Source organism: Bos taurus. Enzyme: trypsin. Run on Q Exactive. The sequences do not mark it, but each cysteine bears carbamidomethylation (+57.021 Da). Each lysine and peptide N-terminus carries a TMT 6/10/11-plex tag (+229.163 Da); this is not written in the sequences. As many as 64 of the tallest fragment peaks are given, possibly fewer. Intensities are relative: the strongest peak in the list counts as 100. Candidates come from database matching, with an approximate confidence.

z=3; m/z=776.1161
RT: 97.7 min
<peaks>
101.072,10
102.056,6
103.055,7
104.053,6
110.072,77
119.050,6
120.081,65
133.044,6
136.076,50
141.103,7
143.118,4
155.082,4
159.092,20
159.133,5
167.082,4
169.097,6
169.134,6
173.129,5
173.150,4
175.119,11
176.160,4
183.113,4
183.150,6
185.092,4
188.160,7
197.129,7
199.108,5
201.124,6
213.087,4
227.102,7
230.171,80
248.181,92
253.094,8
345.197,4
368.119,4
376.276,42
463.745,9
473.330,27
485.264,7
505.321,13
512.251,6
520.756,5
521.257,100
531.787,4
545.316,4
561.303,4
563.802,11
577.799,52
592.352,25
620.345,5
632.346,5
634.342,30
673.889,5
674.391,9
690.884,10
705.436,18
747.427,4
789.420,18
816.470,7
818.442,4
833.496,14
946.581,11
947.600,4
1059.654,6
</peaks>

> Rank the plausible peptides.
#1 TETIDHDLLLLQLSEK, probability 99%

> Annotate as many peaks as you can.
101.072 = imm. Q, 102.056 = imm. E, 110.072 = imm. H, 173.129 = int(LS-28), 183.113 = int(LS-18), 201.124 = int(LS), 230.171 = intact tag, 253.094 = int(DH), 368.119 = int(DHD), 376.276 = y1, 463.745 = b6^2, 505.321 = y2, 512.251 = b7-18^2, 521.257 = b7^2, 577.799 = b8^2, 592.352 = y3, 634.342 = b9^2, 674.391 = b4, 690.884 = b10^2, 705.436 = y4, 747.427 = b11^2, 789.420 = b5, 816.470 = y5-17, 833.496 = y5, 946.581 = y6, 1059.654 = y7

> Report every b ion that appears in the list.
b4, b5, b6, b7, b8, b9, b10 and b11.

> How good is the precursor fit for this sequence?
The calculated m/z equals 776.1139; accordingly, the error equals +2.9 ppm.